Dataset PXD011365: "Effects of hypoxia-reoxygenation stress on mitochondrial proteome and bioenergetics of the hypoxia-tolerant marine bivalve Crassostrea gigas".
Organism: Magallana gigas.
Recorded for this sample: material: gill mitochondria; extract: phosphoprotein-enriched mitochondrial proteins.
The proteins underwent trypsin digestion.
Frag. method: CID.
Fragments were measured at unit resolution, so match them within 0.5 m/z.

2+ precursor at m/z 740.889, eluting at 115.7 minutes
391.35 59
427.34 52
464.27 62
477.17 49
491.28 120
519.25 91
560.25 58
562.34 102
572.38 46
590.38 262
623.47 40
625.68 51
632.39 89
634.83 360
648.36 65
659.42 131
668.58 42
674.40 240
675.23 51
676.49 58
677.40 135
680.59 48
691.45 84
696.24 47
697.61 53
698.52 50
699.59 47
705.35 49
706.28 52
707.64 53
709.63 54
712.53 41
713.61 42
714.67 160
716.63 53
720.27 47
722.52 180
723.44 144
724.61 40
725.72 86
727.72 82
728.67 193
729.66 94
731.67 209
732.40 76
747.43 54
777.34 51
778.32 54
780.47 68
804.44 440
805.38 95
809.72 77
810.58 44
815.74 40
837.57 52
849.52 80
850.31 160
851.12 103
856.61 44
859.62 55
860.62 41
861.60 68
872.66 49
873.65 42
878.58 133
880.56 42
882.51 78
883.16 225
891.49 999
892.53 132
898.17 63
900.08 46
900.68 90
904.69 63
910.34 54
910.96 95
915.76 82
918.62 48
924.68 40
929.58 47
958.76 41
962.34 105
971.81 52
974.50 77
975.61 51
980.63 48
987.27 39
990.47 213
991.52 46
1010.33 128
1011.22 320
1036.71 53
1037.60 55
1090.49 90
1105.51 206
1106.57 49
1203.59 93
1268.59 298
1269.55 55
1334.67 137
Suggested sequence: VLYDVSGDLQLMK, 99%
Calculated monoisotopic mass: 1479.7643 Da | Matched intensity: 44% | Bonds covered: 12 of 12 | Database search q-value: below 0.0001
Peak annotations: 391.35 is y3, 519.25 is y4, 632.39 is y5, 747.43 is y6, 804.44 is y7, 891.49 is y8, 990.47 is y9, 1105.51 is y10, 1268.59 is y11, 634.83 is y11^2, 691.45 is y12^2, 491.28 is b4, 590.38 is b5, 677.40 is b6, 849.52 is b8, 1090.49 is b10, 1203.59 is b11, 1334.67 is b12, 572.38 is b5-H2O, 659.42 is b6-H2O, 562.34 is a5, 805.38 is y7+i, 892.53 is y8+i, 991.52 is y9+i, 1106.57 is y10+i, 1269.55 is y11+i